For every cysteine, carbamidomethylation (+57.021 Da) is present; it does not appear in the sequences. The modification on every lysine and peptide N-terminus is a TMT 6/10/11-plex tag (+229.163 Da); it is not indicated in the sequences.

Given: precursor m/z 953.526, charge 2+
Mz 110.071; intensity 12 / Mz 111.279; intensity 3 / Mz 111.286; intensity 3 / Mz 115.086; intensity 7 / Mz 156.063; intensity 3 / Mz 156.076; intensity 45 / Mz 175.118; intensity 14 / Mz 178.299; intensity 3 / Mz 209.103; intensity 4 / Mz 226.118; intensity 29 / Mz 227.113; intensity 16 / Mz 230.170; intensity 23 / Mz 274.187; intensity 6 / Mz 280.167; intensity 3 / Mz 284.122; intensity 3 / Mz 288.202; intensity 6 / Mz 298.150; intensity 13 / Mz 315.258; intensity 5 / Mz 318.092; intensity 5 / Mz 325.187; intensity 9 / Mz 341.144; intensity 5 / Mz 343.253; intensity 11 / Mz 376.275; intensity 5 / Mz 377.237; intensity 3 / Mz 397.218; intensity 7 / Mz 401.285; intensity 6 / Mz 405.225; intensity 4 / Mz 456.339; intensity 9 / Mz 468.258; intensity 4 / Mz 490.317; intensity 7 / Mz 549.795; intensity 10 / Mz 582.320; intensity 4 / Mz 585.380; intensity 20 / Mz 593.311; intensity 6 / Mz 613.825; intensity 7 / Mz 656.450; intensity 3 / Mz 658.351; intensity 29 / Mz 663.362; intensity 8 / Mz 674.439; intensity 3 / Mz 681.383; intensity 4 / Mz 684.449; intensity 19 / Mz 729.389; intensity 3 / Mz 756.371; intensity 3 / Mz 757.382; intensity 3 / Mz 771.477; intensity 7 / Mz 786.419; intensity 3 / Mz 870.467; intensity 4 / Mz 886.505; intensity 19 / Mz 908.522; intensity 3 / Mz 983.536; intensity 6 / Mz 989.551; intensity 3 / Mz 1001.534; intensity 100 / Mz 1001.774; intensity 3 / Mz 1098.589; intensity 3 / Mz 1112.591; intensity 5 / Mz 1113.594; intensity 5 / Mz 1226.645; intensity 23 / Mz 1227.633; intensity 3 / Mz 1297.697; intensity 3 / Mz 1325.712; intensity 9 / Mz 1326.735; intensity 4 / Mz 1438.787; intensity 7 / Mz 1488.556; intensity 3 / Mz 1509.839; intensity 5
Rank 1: LLEVSDDPQVLAVAAH
Est. probability: 99%
Next best: -
Modified residues: only the fixed ones
Elemental formula: C82[13C]4H141N20[15N]O27
Bond coverage: 15 of 15
Order not fixed by the main ion series: none
Annotation: 1001.534 [b7], 156.076 [y1], 226.118 [int. PQ], 1226.645 [b9], 230.170 [intact tag], 585.380 [b3], 684.449 [b4], 886.505 [b6], 227.113 [y2], 298.150 [y3], 110.071 [H immonium], 343.253 [b1], 1325.712 [b10], 325.187 [int. PQV], 456.339 [b2], 397.218 [y4], 771.477 [b5], 1438.787 [b11], 315.258 [a1], 341.144 [int. DPQ], 1509.839 [b12], 318.092 [int. SDD], 209.103 [y2-H2O], 468.258 [y5], 1098.589 [b8], 656.450 [a4]

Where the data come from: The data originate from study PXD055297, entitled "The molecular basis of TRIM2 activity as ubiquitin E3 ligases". Organisms in this study: Homo sapiens and Mus musculus. Sample conditions: method: TMT isobaric labelling, high pH reversed-phase fractionation, nanoLC-MS/MS DDA; fraction: fraction 10. Protein cleavage by trypsin. Fragmentation by HCD.